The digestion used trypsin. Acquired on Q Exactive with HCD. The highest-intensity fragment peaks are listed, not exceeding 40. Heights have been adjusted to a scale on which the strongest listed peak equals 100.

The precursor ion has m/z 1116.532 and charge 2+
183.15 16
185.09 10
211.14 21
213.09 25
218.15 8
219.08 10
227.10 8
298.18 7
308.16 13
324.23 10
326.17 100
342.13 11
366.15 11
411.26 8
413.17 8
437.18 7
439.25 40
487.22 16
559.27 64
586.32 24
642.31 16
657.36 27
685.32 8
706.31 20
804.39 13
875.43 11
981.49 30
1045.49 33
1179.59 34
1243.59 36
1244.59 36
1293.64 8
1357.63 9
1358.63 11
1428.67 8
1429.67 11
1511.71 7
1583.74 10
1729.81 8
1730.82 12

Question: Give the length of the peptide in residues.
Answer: It has 20 residues.

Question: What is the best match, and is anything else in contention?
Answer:
#1 DPIIFAM[+15.9949]ANPTPEIM[+15.9949]PDEAK (confidence 99%)

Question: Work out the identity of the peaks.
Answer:
mz,ion
218.15,y2 +AK
559.27,y5 +PDE
706.31,y6 +M[+15.9949]
1045.49,y9 +PEI
1243.59,y11 +PT
1357.63,y12 +N
1428.67,y13 +A
213.09,b2 +DP
326.17,b3 +I
439.25,b4 +I
586.32,b5 +F
657.36,b6 +A
804.39,b7 +M[+15.9949]
875.43,b8 +A
642.31,y6-CH4SO
981.49,y9-CH4SO
1179.59,y11-CH4SO
1293.64,y12-CH4SO
1511.71,y14-CH4SO
1729.81,y16-CH4SO
308.16,b3-H2O
185.09,a2
298.18,a3
411.26,a4
183.15,int PI-CO
211.14,int PI
219.08,int AM[+15.9949]
227.10,int PE
324.23,int PII
342.13,int PDE
366.15,int FAM[+15.9949]
413.17,int PDEA
437.18,int FAM[+15.9949]A
487.22,int PEIM[+15.9949]
685.32,int PTPEIM[+15.9949]
1244.59,y11 isotope
1358.63,y12 isotope
1429.67,y13 isotope
1730.82,y16-CH4SO isotope